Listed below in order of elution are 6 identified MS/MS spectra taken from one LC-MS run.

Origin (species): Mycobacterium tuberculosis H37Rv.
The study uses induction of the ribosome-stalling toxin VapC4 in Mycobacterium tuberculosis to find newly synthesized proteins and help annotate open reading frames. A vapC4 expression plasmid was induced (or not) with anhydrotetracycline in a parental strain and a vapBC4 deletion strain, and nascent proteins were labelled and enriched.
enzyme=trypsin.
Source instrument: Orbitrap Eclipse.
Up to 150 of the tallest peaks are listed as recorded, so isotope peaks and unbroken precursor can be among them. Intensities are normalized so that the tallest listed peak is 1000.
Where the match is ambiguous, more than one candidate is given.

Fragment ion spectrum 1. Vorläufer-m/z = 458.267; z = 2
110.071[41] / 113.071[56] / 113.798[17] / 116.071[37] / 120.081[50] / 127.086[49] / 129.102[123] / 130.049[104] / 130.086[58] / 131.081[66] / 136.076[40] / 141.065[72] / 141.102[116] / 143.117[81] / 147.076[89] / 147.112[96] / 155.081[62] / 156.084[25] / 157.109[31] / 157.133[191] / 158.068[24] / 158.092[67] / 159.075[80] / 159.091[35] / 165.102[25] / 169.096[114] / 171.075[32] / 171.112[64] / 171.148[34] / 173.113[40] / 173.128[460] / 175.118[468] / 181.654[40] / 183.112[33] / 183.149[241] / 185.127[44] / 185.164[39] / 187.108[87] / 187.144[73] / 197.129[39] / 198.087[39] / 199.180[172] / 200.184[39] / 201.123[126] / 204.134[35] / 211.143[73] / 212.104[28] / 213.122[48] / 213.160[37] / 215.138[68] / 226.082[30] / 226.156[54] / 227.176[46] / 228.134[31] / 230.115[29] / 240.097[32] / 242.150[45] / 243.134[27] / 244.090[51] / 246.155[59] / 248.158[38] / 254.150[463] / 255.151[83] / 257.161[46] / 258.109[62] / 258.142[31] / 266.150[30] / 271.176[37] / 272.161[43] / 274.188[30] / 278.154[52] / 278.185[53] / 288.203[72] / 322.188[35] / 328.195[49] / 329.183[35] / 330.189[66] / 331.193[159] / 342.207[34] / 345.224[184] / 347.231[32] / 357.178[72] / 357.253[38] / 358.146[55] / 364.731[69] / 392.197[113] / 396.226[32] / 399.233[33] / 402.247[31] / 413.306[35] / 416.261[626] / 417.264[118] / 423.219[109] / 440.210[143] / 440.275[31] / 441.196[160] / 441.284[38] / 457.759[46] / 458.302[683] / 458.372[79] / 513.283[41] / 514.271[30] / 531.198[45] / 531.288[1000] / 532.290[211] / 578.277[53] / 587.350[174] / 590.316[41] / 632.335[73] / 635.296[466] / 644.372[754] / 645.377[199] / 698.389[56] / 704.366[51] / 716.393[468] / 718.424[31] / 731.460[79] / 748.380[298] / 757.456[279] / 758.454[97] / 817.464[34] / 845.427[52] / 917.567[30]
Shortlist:
- GTLLDAAVR 99%
Share of listed intensity explained: 39% | Residues whose order the peaks leave open: G1-T2
Annotation: y5 = 531.288, y6 = 644.372, y4 = 416.261, y1 = 175.118, b3-H2O = 254.150, y7 = 757.456, y5 iso1 = 532.290, y6 iso1 = 645.377, y3 = 345.224, y4 iso1 = 417.264, y7 iso1 = 758.454, b3-H2O iso1 = 255.151, b2 = 159.075, int DAAV = 357.178, b2-H2O = 141.065, y1-NH3 = 158.092, a2 = 131.081, int DAA = 258.109, y3-NH3 = 328.195, y2-NH3 = 257.161, int AAV = 242.150, b3 = 272.161, y4-NH3 = 399.233, y1-H2O = 157.109, y2 = 274.188, y5++ = 266.150
Apparently also in the isolation window: APIGWNMK, charge 2, m/z 458.74; its peaks: y1 = 147.112, b2 = 169.096, y2 = 278.154, y3 = 392.197, y4 = 578.277, y5 = 635.296, y6 = 748.380, y7 = 845.427

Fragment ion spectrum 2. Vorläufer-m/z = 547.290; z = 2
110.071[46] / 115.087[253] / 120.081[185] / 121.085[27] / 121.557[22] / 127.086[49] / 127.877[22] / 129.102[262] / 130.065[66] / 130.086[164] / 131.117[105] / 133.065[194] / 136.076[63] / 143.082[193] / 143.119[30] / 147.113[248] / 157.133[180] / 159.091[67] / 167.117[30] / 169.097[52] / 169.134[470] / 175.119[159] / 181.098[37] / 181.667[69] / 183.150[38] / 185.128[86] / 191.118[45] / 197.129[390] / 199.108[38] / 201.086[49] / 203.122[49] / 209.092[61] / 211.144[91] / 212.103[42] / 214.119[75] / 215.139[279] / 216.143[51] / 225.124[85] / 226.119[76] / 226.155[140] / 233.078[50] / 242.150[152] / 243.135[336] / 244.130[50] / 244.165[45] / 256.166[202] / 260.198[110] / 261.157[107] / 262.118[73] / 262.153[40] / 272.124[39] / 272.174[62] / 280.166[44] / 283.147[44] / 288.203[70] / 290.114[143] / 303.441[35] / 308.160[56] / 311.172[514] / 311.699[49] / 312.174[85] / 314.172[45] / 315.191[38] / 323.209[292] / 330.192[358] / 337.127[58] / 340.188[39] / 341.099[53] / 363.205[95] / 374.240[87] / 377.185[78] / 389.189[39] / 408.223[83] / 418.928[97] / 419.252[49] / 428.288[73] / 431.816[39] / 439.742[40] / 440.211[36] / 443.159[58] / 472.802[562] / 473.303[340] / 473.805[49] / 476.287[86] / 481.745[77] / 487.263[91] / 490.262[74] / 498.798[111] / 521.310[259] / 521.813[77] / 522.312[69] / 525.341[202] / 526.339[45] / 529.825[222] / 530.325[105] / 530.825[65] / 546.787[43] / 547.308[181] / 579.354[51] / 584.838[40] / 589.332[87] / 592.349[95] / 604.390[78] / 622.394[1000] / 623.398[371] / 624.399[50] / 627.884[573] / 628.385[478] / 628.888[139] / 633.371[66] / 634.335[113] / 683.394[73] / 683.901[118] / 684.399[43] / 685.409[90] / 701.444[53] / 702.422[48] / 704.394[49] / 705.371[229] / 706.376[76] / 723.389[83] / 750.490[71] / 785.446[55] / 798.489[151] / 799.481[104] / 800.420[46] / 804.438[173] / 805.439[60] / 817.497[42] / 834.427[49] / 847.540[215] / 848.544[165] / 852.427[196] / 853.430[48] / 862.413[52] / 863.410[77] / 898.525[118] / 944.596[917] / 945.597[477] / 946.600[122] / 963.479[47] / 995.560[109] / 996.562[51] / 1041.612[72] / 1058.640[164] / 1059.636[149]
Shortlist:
- LQEMAFLNK 90%
Share of listed intensity explained: 12% | Residues whose order the peaks leave open: L1-Q2
Annotation: y1-H2O = 129.102, y4 = 521.310, y1 = 147.113, y7 = 852.427, Imm-F = 120.081, y1-NH3 = 130.086, b2 = 242.150, y2 = 261.157, y5 = 592.349, y3 = 374.240, b2-NH3 = 225.124, y6 = 723.389, y8-H2O++ = 481.745, y4 iso1 = 522.312, y2-NH3 = 244.130, y7-H2O = 834.427, y7 iso1 = 853.430, Imm-F iso1 = 121.085
Apparently also in the isolation window: AALEPVNPPKPPPAIK, charge 3, m/z 546.99; its peaks: b2 = 143.082, b3 = 256.166, y2 = 260.198, y4 = 428.288, y5 = 525.341, y6 = 622.394, y7 = 750.490, y8 = 847.540, y9 = 944.596, y10 = 1058.640

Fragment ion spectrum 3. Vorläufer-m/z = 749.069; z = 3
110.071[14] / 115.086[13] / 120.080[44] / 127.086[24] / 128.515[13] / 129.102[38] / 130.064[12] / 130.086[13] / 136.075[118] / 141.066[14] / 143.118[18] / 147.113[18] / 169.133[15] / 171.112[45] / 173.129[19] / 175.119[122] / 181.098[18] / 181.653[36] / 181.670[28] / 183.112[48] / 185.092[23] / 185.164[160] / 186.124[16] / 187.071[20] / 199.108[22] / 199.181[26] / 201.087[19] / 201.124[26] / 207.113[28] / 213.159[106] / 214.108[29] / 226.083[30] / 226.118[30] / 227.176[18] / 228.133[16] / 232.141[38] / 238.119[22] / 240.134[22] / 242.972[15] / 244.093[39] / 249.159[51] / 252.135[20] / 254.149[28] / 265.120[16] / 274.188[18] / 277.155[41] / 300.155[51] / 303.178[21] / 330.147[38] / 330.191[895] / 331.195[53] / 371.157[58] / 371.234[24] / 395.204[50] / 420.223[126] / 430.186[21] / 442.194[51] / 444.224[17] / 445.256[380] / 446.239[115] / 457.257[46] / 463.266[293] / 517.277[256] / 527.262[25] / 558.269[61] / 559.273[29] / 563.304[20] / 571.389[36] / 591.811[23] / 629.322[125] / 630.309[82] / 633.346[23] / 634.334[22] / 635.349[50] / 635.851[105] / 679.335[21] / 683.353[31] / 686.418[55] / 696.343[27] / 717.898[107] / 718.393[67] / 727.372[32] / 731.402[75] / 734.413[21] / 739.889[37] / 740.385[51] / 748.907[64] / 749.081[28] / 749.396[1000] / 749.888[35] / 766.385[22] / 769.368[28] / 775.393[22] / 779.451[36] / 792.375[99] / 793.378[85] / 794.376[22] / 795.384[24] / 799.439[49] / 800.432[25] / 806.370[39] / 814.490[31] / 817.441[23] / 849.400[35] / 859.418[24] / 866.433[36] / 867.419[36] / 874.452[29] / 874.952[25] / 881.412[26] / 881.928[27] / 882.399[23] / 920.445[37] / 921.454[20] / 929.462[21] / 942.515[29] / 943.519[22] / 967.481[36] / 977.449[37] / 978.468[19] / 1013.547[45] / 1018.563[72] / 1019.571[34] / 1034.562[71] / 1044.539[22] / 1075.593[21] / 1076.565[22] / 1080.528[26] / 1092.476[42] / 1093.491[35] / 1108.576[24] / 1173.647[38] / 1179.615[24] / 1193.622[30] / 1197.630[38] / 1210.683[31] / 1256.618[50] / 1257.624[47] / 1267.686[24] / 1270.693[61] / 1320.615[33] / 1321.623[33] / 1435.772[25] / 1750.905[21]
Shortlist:
- VLVGEPTDPAGPVAYHATVPVR 90%
Share of listed intensity explained: 11% | Residues whose order the peaks leave open: V1-L2, G4-E5, P6-T7, P9-V13, H16-V19
Annotation: a2 = 185.164, y1 = 175.119, Imm-Y = 136.075, y14++ = 717.898, b2 = 213.159, y9 = 1013.547, y19++ = 967.481, y7 = 779.451, y8 = 942.515, y17++ = 874.452, y17++ iso1 = 874.952, y3 = 371.234, y15++ = 775.393, y8 iso1 = 943.519, y2 = 274.188, y3++ = 186.124, Imm-H = 110.071

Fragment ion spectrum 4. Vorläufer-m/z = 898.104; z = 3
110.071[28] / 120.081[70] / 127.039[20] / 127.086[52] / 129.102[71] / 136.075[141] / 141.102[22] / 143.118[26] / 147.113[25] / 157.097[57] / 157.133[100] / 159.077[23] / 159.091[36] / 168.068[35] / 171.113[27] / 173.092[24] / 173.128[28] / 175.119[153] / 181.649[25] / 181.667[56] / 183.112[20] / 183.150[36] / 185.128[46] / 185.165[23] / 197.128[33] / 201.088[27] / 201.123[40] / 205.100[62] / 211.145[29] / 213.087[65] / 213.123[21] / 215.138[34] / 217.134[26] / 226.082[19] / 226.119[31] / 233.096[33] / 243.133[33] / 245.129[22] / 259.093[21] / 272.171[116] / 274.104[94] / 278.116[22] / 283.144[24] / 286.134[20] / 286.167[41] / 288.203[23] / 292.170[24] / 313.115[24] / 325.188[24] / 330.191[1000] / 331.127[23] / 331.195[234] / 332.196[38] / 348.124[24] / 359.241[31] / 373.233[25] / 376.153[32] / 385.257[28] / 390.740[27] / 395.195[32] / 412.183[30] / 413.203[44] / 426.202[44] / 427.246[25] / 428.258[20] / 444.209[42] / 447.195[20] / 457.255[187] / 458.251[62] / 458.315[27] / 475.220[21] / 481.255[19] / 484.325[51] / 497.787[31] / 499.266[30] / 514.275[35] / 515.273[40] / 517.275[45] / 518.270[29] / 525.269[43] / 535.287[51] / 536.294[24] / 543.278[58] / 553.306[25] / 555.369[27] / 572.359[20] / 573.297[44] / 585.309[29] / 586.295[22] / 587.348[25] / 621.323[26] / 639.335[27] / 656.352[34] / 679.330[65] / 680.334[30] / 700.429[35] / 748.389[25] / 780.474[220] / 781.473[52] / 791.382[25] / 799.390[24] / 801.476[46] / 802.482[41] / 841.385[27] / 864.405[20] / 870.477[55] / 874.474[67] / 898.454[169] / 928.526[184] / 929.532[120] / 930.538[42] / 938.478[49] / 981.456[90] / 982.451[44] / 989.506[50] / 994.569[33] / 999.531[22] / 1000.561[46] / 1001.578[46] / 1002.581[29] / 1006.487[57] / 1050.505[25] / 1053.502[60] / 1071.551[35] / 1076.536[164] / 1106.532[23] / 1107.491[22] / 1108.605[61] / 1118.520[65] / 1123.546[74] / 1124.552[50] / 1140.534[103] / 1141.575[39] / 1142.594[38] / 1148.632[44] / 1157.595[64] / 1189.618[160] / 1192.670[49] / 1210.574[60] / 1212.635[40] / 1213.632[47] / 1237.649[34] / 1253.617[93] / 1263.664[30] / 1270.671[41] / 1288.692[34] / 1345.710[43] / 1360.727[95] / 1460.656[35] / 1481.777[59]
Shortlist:
- (pyro)-QSLTADGWQHETYPSLDPQGLPLR 90%
Share of listed intensity explained: 10% | Residues whose order the peaks leave open: Q1-T4, A5-H10, E11-Y13, P14-D17, P18-L21
Annotation: y7 = 780.474, y1 = 175.119, Imm-Y = 136.075, y7 iso1 = 781.473, y11 = 1192.670, b4 = 413.203, Imm-W = 159.091, b4-H2O = 395.195, y3 = 385.257, Imm-H = 110.071, y7++ = 390.740, y2 = 288.203, b10 = 1107.491
Apparently also in the isolation window: AVLNAIAAAETLAAPGANR, charge 2, m/z 897.50; its peaks: b2 = 171.113, y5 = 514.275, y6 = 585.309, y7 = 656.352, y9 = 870.477, y13 = 1212.635

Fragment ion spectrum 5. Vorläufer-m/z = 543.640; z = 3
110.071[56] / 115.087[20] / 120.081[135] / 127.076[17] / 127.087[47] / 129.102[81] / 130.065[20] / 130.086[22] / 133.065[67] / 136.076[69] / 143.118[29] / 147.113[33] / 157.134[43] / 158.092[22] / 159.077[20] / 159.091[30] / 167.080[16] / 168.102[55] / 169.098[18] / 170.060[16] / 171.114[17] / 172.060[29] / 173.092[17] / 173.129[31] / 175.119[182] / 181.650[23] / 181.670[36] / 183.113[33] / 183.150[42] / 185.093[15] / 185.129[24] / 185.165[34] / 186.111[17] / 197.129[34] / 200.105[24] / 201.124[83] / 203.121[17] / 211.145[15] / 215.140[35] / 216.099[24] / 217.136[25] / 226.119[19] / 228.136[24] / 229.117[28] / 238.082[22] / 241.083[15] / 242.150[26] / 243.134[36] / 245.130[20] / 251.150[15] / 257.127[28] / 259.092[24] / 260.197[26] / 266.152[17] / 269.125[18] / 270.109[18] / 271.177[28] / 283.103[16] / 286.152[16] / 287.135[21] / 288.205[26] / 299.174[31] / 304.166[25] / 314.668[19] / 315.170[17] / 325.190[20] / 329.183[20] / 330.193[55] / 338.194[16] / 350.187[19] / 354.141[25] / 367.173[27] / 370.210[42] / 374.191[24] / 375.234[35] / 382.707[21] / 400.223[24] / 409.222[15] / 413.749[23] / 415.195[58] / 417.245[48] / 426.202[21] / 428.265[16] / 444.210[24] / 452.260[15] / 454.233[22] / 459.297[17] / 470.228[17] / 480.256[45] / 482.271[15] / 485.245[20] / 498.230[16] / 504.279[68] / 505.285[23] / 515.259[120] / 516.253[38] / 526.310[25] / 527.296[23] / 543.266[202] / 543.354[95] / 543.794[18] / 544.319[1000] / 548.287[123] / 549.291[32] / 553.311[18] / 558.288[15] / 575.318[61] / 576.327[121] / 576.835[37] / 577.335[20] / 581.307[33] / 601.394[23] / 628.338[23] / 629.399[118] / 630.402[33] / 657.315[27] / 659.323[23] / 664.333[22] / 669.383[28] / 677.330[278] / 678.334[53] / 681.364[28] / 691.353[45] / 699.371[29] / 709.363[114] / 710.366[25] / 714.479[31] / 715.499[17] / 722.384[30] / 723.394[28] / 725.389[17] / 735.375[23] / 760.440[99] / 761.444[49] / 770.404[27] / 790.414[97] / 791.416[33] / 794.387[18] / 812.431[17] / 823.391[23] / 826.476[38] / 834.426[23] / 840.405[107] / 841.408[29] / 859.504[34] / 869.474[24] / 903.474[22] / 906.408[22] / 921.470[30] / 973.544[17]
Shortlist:
- LDSQLAAAVMGIQAIK 90%
Share of listed intensity explained: 12% | Residues whose order the peaks leave open: L1-D2, S3-Q4, L5-A7, G11-I12, Q13-A14
Annotation: y6 = 629.399, y7 = 760.440, a2 = 201.124, y1-H2O = 129.102, y7 iso1 = 761.444, y8 = 859.504, y1 = 147.113, y6 iso1 = 630.402, b7 = 699.371, b7-H2O = 681.364, b2 = 229.117, b8 = 770.404, y2 = 260.197, b4 = 444.210, b9 = 869.474, y1-NH3 = 130.086, b4-H2O = 426.202, y4 = 459.297

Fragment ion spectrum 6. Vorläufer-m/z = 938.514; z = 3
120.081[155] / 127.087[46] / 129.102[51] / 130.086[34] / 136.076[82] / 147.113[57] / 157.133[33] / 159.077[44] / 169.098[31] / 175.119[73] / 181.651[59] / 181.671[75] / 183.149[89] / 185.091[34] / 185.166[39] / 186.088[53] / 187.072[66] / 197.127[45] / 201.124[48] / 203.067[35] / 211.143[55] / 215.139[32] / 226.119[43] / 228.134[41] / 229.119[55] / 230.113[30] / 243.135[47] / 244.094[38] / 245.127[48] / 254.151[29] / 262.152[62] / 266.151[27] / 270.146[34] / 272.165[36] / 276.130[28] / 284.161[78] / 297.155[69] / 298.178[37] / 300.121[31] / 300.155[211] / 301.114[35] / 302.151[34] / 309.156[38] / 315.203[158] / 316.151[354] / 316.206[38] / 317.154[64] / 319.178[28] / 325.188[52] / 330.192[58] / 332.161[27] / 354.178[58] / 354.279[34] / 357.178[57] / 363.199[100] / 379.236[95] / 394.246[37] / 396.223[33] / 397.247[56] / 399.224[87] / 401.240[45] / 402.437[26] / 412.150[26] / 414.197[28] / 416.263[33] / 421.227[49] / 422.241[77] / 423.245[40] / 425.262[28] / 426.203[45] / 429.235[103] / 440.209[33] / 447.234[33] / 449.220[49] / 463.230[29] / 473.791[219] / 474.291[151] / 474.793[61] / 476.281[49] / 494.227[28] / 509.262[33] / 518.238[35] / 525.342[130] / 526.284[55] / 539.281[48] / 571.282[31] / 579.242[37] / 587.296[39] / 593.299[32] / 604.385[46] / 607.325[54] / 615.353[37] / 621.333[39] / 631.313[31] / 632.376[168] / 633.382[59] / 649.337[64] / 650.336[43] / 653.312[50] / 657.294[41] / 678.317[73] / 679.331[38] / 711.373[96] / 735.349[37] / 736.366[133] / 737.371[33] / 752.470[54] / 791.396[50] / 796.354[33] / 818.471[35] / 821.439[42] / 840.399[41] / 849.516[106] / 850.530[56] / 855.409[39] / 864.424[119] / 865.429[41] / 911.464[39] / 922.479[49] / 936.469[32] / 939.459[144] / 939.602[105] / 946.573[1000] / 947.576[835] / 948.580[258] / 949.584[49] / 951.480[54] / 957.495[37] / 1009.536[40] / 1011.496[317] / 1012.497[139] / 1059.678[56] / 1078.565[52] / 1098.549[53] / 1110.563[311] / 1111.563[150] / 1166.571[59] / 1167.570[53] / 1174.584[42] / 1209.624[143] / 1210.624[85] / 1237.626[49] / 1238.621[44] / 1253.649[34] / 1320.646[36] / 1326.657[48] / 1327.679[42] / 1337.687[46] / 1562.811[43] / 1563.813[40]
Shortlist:
- SDILPISFGFPFGFSAAIPPNLPLPAK 90%
Share of listed intensity explained: 43% | Residues whose order the peaks leave open: S1-D2, I6-I18, N21-L22, P23-L24, P25-A26
Annotation: y9 = 946.573, y9 iso1 = 947.576, b3 = 316.151, y9 iso2 = 948.580, y9++ = 473.791, int PPNLPL = 632.376, y3 = 315.203, Imm-F = 120.081, y9++ iso1 = 474.291, y5 = 525.342, y8 = 849.516, b4 = 429.235, int AIPP = 379.236, int IPPN = 422.241, b3 iso1 = 317.154, int PISFGF = 649.337, y9++ iso2 = 474.793, int PPNLPL iso1 = 633.382, y1 = 147.113, b5 = 526.284, y7 = 752.470, int PNL = 325.188, y1-H2O = 129.102, int FGFP = 449.220, y9 iso3 = 949.584, y2-NH3 = 201.124, a4 = 401.240, int PISFGF iso1 = 650.336, int IPPN iso1 = 423.245, y3 iso1 = 316.206, int PPN = 309.156, y3-NH3 = 298.178, b2 = 203.067, int GFP = 302.151, y1-NH3 = 130.086, int SAA = 230.113, y8++ = 425.262
Apparently also in the isolation window: DALVSTFQDLYGPAQVVFQEMITSR, charge 3, m/z 939.14; its peaks: y1 = 175.119, b2 = 187.072, y2 = 262.152, b3 = 300.155, y3 = 363.199, b4 = 399.224, y4 = 476.281, y5 = 607.325, y6 = 736.366, y7 = 864.424, y8 = 1011.496, y9 = 1110.563, y10 = 1209.624, y11 = 1337.687, y14 = 1562.811